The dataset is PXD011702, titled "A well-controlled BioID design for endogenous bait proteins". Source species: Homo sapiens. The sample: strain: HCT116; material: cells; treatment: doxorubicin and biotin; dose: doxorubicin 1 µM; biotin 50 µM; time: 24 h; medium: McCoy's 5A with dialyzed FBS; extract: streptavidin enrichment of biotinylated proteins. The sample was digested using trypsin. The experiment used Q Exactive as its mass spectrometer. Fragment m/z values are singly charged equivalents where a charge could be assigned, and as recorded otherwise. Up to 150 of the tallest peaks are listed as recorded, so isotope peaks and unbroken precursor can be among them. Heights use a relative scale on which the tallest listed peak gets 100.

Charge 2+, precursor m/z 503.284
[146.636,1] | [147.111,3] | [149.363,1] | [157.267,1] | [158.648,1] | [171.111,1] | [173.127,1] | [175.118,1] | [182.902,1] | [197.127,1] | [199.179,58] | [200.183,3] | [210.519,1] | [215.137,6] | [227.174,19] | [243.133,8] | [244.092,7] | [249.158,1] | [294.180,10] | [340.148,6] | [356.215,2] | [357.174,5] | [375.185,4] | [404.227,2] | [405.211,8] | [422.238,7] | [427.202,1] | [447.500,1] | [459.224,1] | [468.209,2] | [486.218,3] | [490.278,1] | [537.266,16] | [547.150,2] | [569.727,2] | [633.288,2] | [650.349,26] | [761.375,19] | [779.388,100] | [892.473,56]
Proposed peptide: ILELDQFK - firm
Mods: none
Chemical formula: C47H76N10O14
Theoretical neutral mass: 1004.5542 Da
Share of listed intensity explained: 91%
Backbone bonds with an ion: 7 of 7
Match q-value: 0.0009
Protein's organism: Homo sapiens
Neutral mass: 1004.553 Da
Annotated peaks: [(147.11, "y1"), (199.18, "a2"), (200.18, "a2 iso1"), (215.14, "internal LE-CO"), (227.17, "b2"), (243.13, "internal LE"), (244.09, "internal DQ"), (294.18, "y2"), (356.22, "b3"), (357.17, "internal LDQ"), (404.23, "y3-H2O"), (405.21, "y3-NH3"), (422.24, "y3"), (486.22, "internal ELDQ"), (537.27, "y4"), (650.35, "y5"), (761.38, "y6-H2O"), (779.39, "y6"), (892.47, "y7")]